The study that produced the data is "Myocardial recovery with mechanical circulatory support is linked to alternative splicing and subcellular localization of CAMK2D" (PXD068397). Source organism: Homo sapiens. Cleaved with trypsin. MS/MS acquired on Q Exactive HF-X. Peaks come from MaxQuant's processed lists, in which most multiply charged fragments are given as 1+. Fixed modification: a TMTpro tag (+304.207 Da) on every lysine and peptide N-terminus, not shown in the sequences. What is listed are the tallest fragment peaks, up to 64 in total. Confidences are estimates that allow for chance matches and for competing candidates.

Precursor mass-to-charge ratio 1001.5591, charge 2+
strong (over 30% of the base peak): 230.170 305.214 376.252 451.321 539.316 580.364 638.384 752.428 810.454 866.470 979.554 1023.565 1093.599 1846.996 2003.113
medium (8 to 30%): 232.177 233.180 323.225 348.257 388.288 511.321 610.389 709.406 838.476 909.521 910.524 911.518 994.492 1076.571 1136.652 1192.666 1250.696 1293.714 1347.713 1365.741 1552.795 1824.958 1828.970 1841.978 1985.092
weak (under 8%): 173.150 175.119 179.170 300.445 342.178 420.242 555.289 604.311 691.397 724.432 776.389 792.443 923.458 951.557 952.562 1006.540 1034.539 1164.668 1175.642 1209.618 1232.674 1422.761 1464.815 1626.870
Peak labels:
451.321	y1
580.364	y2
709.406	y3
810.454	y4
909.521	y5
1023.565	y6
1136.652	y7
1250.696	y8
1626.870	y11
376.252	b1
539.316	b2
638.384	b3
752.428	b4
866.470	b5
979.554	b6
1093.599	b7
1192.666	b8
1293.714	b9
1422.761	b10
691.397	y3-H2O
792.443	y4-H2O
1006.540	y6-NH3
1232.674	y8-H2O
1347.713	y9-NH3
1076.571	b7-NH3
1175.642	b8-NH3
348.257	a1
511.321	a2
610.389	a3
724.432	a4
838.476	a5
951.557	a6
1164.668	a8
342.178	int. NNL
305.214	tag ion
Match: AYVNNLNVTEEK, probability 0.99
Modified residues: only the fixed ones; Chemical formula: C76[13C]14H146N18[15N]4O28; Calculated mass: 2001.1028 Da; Error: +0.4 ppm; Share of listed intensity explained: 70%; Bonds covered: 11 of 11; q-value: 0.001; Precursor neutral mass: 2001.104 Da; Order not shown by the fragments: none